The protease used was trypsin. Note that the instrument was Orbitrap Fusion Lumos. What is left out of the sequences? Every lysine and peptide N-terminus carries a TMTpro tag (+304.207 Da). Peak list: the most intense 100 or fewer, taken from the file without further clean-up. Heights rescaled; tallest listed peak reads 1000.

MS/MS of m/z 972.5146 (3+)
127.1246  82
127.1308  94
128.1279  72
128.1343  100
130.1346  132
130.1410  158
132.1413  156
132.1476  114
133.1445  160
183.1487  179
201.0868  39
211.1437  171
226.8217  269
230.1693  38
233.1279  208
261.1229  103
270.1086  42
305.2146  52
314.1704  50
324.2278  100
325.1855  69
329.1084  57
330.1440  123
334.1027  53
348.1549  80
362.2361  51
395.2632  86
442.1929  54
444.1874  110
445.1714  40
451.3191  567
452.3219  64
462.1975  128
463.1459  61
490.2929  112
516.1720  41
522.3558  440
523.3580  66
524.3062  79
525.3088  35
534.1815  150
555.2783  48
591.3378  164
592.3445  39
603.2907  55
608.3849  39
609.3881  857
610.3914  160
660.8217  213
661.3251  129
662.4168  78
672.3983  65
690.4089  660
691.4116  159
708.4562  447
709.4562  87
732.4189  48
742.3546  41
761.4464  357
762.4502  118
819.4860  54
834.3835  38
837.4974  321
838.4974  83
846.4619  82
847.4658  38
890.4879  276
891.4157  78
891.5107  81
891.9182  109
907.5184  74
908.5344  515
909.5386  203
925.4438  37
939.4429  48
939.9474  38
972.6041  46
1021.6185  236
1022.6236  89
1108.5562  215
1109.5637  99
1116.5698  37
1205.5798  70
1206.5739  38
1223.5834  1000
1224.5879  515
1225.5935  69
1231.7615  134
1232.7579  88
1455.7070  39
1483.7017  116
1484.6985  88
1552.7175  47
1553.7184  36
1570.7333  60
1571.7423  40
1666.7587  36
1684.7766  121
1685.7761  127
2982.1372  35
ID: GQTVAEW(diox)DPYSNPIIAEVSAK (0.90)
PTMs: dioxidation on W7; Formula: C118[13C]14H205N27[15N]4O42; Mass error: +0.4 ppm; Cleavages seen: 18 of 20; Organism: Bdellovibrio bacteriovorus; Order not fixed by the main ion series: P9-Y10, P13-I14
Assignments:
127.1246	reporter
127.1308	reporter
128.1279	reporter
128.1343	reporter
130.1346	reporter
130.1410	reporter
132.1413	reporter
132.1476	reporter
133.1445	reporter
183.1487	int PI-CO
201.0868	int AE
211.1437	int PI
233.1279	int PY-CO
261.1229	int PY
305.2146	tag ion
314.1704	int IAE
324.2278	int PII
325.1855	int NPI
330.1440	int PYS-H2O
334.1027	int W(diox)D
348.1549	int PYS
362.2361	b1
395.2632	int PIIA
451.3191	y1
452.3219	y1 M+1
462.1975	int PYSN
463.1459	int EW(diox)D
490.2929	b2
522.3558	y2
523.3580	y2 M+1
524.3062	int PIIAE
525.3088	int PIIAE M+1
534.1815	int AEW(diox)D
591.3378	b3
592.3445	b3 M+1
609.3881	y3
610.3914	y3 M+1
662.4168	a4
672.3983	b4-H2O
690.4089	b4
691.4116	b4 M+1
708.4562	y4
709.4562	y4 M+1
761.4464	b5
762.4502	b5 M+1
819.4860	y5-H2O
837.4974	y5
838.4974	y5 M+1
890.4879	b6
891.5107	y6-NH3
908.5344	y6
909.5386	y6 M+1
1021.6185	y7
1022.6236	y7 M+1
1108.5562	b7
1109.5637	b7 M+1
1205.5798	b8-H2O
1206.5739	b8-H2O M+1
1223.5834	b8
1224.5879	b8 M+1
1225.5935	b8 M+2
1231.7615	y9
1232.7579	y9 M+1
1455.7070	a10
1483.7017	b10
1484.6985	b10 M+1
1552.7175	b11-H2O
1553.7184	b11-H2O M+1
1570.7333	b11
1571.7423	b11 M+1
1666.7587	b12-H2O
1684.7766	b12
1685.7761	b12 M+1